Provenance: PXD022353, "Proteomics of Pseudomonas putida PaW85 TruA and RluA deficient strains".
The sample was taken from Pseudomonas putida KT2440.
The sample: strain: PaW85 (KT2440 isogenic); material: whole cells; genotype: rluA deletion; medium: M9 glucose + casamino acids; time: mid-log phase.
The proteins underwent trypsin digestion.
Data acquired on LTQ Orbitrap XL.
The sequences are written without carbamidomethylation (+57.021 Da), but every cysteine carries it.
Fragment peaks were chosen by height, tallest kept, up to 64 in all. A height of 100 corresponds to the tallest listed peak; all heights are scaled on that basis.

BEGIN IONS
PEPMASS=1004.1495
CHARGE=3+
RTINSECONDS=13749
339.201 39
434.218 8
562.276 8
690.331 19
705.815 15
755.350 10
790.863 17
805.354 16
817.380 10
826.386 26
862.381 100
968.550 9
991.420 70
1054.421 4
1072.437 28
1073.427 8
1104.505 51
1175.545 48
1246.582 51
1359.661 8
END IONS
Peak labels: 434.218 is y3 +CVR, 562.276 is y4 +Q, 690.331 is y5 +Q, 805.354 is y6 +D, 862.381 is y7 +G, 991.420 is y8 +E, 1104.505 is y9 +L, 1175.545 is y10 +A, 1246.582 is y11 +A, 1359.661 is y12 +I, 1072.437 is b9, 705.815 is b12++ +PLQ, 755.350 is b13++ +V, 790.863 is b14++ +A, 826.386 is b15++ +A, 1054.421 is b9-H2O, 817.380 is b15-H2O++, 339.201 is internal-PLQ
Plausible peptides:
  SYHDYGTFTPLQVAAIAALEGDQQCVR: 99%
PTMs: only the fixed ones; Calculated mass: 3009.4291 Da; Explained intensity: 97%; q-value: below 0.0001; Protein's organism: Pseudomonas putida; Precursor neutral mass: 3009.427 Da